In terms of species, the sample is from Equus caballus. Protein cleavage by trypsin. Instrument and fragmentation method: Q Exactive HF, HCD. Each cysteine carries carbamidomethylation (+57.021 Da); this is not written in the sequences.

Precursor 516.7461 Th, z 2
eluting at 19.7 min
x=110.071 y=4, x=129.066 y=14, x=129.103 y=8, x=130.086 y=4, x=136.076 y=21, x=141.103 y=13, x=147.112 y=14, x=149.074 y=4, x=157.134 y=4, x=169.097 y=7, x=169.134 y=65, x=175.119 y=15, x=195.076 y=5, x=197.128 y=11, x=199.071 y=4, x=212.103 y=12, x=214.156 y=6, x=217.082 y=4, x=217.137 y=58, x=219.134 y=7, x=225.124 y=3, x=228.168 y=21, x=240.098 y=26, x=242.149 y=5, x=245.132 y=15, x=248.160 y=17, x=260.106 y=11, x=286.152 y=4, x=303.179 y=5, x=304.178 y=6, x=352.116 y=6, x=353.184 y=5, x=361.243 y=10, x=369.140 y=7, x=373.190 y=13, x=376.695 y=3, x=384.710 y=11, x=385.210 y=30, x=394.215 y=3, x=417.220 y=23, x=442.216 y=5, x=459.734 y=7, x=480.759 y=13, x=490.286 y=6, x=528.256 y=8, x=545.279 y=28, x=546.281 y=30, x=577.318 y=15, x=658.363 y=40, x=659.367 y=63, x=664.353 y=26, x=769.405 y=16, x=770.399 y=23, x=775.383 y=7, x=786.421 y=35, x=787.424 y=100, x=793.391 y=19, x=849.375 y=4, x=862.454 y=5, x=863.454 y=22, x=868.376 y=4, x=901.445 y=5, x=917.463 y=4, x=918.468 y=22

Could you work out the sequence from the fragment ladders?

Precursor neutral mass is 1031.478 Da (m/z 516.7461, charge state 2+).

Beginning at water plus a proton (19.018), read the y ions from the C-terminus:
y1 147.112: +128.094 = K
y2 248.160: +101.048 = T
y3 361.243: +113.083 = L/I
y4 490.286: +129.043 = E
y5 577.318: +87.032 = S
y6 664.353: +87.035 = S
y7 793.391: +129.038 = E
From: last y ion; to: whole peptide (MH+); difference: 239.09 = a gap that this step does not resolve

Here is the b series, read from the N-terminus and starting from a proton (1.007):
b? 240.098: +239.091 = a gap that this step does not resolve
b? 369.140: +129.042 = E

So far the sequence reads <239.091>ESSELTK, with masses in place of the unread parts. I and L are not distinguished.

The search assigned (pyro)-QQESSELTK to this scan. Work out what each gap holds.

239.091: (pyro)-QQ, 239.091 by calculation
Calculated mass 1031.477 Da; observed 1031.478 Da.

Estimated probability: 99%
Assignments:
y1: 147.112
y2: 248.160
y3: 361.243
y4: 490.286
y5: 577.318
y6: 664.353
y7: 793.391
b2: 240.098
b3: 369.140
y1-H2O: 129.103
y1-NH3: 130.086
y7-H2O: 775.383
b3-NH3: 352.116
a2: 212.103